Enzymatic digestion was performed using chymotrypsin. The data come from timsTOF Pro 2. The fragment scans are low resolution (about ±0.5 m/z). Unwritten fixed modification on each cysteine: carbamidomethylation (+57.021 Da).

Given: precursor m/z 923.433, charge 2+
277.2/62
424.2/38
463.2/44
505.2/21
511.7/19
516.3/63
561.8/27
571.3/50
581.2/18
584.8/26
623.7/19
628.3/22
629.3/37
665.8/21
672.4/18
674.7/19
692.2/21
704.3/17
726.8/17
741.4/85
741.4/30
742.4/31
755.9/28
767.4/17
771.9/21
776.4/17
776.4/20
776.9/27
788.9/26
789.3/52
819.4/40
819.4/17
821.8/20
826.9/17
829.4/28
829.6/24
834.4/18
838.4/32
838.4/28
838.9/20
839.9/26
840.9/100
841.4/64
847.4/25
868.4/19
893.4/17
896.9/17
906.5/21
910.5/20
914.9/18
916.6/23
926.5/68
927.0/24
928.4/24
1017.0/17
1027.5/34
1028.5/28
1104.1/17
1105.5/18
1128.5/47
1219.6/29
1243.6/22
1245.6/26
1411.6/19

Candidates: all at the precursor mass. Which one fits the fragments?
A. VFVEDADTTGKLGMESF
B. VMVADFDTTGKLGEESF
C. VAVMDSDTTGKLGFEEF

C, namely VAVMDSDTTGKLGFEEF. Ion matches (b and y): 4 for A, 4 for B and 16 for C.

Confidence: secure
Marked peaks:
mz,ion
424.2,y3
516.3,b5
571.3,y4
628.3,y5
665.8,y12++
741.4,y6
776.4,b15++
788.9,y14++
819.4,b8
838.4,y15++
840.9,b16++
926.5,y8
1027.5,y9
1028.5,y9 isotope
1105.5,b11
1128.5,y10
1243.6,y11